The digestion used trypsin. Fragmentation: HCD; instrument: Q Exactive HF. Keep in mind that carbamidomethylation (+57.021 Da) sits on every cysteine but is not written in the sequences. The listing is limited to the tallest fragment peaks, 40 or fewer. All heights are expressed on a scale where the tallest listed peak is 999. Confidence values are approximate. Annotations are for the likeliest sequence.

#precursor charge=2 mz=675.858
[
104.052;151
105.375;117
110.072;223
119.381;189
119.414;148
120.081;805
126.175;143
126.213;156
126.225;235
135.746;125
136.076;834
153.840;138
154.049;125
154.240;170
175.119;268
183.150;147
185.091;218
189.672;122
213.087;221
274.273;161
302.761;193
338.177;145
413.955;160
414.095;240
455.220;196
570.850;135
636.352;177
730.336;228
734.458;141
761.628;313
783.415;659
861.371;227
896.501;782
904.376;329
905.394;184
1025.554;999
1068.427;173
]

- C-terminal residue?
  Arginine (R)

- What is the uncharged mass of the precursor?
  In daltons, 1349.701, from (m/z − 1.00728) × 2.

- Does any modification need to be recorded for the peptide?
  No, none.

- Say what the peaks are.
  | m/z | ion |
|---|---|
| 120.081 | imm F |
| 136.076 | imm Y |
| 175.119 | y1 |
| 185.091 | a2 |
| 213.087 | b2 |
| 338.177 | y2 |
| 455.220 | b4 |
| 636.352 | y5 |
| 783.415 | y6 |
| 896.501 | y7 |
| 1025.554 | y8 |

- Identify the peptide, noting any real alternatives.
  DPIELFNALYR
Est. probability: 99%
Runners-up: none close

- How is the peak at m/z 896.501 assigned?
  m/z 896.501 is labelled y7, which refers to the last 7 residues (LFNALYR), charge 1+.